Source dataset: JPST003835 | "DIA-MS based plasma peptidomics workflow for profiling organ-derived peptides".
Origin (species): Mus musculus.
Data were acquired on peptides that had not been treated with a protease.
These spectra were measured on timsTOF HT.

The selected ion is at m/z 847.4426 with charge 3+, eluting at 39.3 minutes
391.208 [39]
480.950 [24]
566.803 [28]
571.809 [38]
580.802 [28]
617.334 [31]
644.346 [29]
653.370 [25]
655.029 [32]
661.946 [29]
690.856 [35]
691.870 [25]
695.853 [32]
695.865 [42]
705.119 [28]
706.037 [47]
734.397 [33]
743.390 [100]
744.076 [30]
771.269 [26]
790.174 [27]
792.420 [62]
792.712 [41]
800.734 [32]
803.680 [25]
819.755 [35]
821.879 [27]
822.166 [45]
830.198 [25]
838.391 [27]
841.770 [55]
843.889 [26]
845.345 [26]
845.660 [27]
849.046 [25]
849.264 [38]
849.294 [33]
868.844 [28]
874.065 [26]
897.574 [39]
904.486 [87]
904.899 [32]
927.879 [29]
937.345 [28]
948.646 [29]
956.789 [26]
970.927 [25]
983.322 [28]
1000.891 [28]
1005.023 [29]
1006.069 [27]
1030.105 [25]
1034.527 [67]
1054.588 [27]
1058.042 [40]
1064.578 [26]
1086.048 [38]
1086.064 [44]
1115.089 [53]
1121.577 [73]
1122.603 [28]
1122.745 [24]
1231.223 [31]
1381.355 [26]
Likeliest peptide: AGAVAYGVRESVFTVEGGHRAIFF (highly likely)
Mods: none
Elemental formula: C117H174N32O32
Calculated monoisotopic mass: 2539.2972 Da
Precursor error: +3.5 ppm
Share of listed intensity explained: 23%
Cleavages seen: 8 of 23
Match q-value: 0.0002
Explained peaks: y5 = 653.370; y8 = 904.486; y10 2+ = 566.803; y11 2+ = 617.334; y12 2+ = 690.856; y19 2+ = 1086.048; y20 2+ = 1121.577; b12 2+ = 580.802; b21 2+ = 1058.042; b12-H2O 2+ = 571.809; b14-H2O 2+ = 695.865; prec-NH3 3+ = 841.770